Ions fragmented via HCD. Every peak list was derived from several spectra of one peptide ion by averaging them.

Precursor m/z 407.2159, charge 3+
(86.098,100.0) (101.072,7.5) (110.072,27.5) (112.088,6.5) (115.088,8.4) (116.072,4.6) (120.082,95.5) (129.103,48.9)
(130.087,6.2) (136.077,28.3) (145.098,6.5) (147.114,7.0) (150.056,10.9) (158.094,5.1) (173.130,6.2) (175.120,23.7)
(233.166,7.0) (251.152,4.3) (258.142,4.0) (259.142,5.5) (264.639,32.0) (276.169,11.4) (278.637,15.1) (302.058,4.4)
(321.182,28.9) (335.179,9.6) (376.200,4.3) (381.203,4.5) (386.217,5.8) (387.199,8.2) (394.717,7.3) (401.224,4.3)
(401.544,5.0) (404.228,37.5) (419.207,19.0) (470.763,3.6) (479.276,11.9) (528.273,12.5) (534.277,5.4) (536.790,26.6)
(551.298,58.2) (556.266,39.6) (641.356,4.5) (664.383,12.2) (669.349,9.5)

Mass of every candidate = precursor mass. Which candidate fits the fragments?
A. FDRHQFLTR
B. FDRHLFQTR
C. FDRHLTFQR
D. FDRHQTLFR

FDRHLFQTR, option B.

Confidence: high
Matched peaks:
ion	m/z
imm(L/I)	86.098
imm(F)	120.082
y4	551.298
b4	556.266
y3	404.228
imm(H)	110.072
y8 2+	536.790
y1	175.120
b3	419.207
b4 2+	278.637
y8-NH3 2+	528.273
y5	664.383
y7 2+	479.276
y2	276.169
b5 2+	335.179
b5	669.349
y3-NH3	387.199
imm(Q)	101.072
imm(R-NH3)	112.088
y3-H2O	386.217
y2-NH3	259.142
y1-NH3	158.094
prec-NH3 3+	401.544
a5	641.356
y6 2+	401.224
int HL	251.152
y7-NH3 2+	470.763